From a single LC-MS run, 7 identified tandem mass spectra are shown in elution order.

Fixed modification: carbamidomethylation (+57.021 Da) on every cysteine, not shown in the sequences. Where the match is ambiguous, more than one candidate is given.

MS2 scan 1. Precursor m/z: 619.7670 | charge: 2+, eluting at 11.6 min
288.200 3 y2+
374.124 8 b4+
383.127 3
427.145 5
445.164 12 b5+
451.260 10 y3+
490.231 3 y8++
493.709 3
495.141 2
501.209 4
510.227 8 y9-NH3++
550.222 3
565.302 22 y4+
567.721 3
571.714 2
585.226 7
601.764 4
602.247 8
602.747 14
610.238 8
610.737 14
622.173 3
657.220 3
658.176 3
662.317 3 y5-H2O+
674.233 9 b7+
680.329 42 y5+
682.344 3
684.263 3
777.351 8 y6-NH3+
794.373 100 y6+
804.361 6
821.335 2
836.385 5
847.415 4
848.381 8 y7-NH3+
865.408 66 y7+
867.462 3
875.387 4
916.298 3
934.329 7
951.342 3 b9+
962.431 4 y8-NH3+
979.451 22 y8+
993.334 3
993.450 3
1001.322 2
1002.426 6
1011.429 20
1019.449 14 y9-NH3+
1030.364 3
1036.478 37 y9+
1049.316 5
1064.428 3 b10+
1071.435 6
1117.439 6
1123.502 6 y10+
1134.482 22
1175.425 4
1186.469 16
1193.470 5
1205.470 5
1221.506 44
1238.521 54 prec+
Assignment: DSGNANDNYIR [0.99]
Theoretical neutral mass: 1237.5323 Da
Error: -10.4 ppm

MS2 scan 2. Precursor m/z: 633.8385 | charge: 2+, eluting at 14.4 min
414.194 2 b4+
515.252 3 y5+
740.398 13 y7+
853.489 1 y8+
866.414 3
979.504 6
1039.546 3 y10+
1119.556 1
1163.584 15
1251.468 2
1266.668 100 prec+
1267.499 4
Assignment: LNADLPKPGADR [0.90]
Theoretical neutral mass: 1265.6728 Da
Error: -8.2 ppm

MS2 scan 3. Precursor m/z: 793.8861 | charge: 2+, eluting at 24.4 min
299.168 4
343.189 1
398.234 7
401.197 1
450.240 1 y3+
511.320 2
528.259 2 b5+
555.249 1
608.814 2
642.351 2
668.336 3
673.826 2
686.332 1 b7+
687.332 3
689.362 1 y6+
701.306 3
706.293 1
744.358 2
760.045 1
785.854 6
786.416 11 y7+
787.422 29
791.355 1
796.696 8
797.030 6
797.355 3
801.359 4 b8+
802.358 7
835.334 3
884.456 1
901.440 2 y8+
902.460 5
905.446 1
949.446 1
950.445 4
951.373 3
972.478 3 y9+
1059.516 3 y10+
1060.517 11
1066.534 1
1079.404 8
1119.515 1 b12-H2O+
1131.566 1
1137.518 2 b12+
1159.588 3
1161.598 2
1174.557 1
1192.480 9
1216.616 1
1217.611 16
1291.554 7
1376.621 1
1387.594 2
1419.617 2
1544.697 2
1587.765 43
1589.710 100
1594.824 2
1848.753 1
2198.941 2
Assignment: LEGEVSADPPAAFQR [0.90]
Theoretical neutral mass: 1585.7736 Da
Error: -10.1 ppm

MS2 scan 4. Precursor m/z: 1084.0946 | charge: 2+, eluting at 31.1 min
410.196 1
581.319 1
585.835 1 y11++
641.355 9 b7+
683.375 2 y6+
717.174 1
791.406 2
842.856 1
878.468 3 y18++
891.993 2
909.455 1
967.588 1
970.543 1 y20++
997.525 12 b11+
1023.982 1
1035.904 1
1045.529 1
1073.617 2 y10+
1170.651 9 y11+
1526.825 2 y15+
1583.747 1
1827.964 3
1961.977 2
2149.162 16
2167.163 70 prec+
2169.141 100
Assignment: NLLAAGTPTGTPPPPVPVNPTR [0.90]
Theoretical neutral mass: 2166.1797 Da
Error: -2.3 ppm

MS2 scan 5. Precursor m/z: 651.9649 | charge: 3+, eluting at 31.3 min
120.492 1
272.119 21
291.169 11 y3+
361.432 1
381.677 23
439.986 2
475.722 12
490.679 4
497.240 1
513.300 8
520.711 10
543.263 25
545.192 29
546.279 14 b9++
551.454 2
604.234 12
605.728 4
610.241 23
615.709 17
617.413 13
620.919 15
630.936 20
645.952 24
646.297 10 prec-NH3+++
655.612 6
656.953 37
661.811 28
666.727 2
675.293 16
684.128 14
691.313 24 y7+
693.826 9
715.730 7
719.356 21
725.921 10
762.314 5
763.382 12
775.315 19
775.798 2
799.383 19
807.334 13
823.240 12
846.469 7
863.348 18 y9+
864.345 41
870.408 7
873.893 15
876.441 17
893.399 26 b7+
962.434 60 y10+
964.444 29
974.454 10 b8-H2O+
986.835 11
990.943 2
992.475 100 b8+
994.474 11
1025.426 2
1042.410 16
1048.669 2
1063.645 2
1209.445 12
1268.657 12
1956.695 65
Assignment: KLDEFEMVVGDPGDMGSK [0.90]
Theoretical neutral mass: 1952.8860 Da
Error: -6.7 ppm

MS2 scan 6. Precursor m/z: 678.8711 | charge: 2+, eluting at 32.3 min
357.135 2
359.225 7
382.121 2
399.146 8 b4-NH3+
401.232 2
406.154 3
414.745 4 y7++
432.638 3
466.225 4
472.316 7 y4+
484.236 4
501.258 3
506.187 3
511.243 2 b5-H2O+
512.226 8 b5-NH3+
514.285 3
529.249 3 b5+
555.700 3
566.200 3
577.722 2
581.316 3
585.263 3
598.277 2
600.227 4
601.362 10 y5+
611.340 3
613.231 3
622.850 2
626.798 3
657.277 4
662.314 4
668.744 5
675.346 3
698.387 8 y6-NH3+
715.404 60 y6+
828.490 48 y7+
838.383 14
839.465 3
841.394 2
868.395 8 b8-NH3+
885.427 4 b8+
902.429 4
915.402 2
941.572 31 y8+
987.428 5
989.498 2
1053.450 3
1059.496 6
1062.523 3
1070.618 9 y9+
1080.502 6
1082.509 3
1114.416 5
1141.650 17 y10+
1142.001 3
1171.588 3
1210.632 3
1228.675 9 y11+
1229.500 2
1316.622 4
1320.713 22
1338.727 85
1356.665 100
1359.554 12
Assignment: QSAELLNEIALR [0.99]
Theoretical neutral mass: 1355.7409 Da
Error: -9.7 ppm

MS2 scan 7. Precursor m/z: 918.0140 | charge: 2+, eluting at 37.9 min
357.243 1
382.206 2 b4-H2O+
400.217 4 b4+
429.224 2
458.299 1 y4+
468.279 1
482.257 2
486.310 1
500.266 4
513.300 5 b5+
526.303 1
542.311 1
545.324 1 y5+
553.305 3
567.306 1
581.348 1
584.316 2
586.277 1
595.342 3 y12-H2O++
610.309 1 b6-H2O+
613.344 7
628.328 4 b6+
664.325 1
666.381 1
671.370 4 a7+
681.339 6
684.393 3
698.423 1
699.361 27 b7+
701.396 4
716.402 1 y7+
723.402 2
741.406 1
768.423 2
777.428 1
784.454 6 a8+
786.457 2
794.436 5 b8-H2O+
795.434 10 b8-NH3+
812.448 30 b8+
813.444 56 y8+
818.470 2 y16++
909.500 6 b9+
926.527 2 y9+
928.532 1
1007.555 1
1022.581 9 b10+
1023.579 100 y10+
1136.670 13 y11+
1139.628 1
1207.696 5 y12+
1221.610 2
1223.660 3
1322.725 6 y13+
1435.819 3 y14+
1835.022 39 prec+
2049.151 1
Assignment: AQSLLDAIPIPGNSPITK [0.99]
Theoretical neutral mass: 1834.0200 Da
Error: -3.6 ppm

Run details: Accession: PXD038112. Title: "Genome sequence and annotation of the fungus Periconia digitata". The biological material was derived from Periconia digitata. Enzyme: trypsin. Instrument for these spectra: timsTOF Pro.